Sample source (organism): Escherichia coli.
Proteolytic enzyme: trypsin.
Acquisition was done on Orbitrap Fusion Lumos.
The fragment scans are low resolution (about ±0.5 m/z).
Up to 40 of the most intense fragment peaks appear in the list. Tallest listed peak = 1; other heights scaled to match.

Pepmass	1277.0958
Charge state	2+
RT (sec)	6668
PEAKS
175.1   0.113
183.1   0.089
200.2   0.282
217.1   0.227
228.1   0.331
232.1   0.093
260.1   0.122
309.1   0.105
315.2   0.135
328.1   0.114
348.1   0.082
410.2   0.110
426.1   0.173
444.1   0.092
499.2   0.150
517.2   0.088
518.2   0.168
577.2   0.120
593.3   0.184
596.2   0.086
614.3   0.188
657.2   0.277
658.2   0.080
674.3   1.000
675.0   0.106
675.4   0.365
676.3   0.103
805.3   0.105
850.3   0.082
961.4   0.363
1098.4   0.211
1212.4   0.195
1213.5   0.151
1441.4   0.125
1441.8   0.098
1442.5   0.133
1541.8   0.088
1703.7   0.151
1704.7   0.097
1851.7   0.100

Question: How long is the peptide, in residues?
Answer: Residue count: 22.

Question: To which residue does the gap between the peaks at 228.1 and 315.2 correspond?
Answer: The separation is 87.1, consistent with serine (S) at residue mass 87.0.

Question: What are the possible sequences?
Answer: NLSEMQFYVTQNHGTEPPFTGR
Reliability: 99%
Competing matches: none in contention

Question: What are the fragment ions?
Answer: y1 (175.1), y2 (232.1), y5 (577.2), y6 (674.3), y9 (961.4), y10 (1098.4), y11 (1212.4), y13 (1441.8), y15 (1703.7), b2 (228.1), b3 (315.2), b4 (444.1), b7 (850.3), b10 (1213.5), y6-NH3 (657.2), b4-H2O (426.1), a2 (200.2), a16 (1851.7), y6-NH3 13C (658.2), y15 13C (1704.7)

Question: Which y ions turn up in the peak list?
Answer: y1, y2, y5, y6, y9, y10, y11, y13 and y15.